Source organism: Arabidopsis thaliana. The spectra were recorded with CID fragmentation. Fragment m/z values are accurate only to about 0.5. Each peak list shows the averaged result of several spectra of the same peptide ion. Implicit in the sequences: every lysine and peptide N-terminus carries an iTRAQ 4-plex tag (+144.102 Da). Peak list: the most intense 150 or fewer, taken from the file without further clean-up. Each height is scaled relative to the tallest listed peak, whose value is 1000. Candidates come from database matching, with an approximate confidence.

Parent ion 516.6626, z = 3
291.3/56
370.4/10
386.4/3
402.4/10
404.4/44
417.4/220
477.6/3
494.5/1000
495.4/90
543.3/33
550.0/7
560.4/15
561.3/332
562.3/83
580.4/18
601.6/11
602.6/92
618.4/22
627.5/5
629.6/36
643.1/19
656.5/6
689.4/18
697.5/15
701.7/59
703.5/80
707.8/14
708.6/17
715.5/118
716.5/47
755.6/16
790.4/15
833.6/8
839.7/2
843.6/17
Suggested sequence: TVTDKPTLIK
How sure: 99%
PTMs: only the fixed ones | Theoretical neutral mass: 1546.9660 Da | Cleavages seen: 6 of 9 | Protein: Transketolase-1, chloroplastic (TKL-1, Q8RWV0) | Location: 312-321 | Stretches of unproven order: T1-V2, T3-D4, T7-L8
Labelled peaks: 291.3 [y1] | 404.4 [y2] | 417.4 [b5^2] | 494.5 [y6^2] | 561.3 [b4] | 562.3 [b4 iso1] | 602.6 [y8^2] | 618.4 [y4] | 629.6 [b9^2] | 715.5 [y5] | 716.5 [y5 iso1] | 833.6 [b5]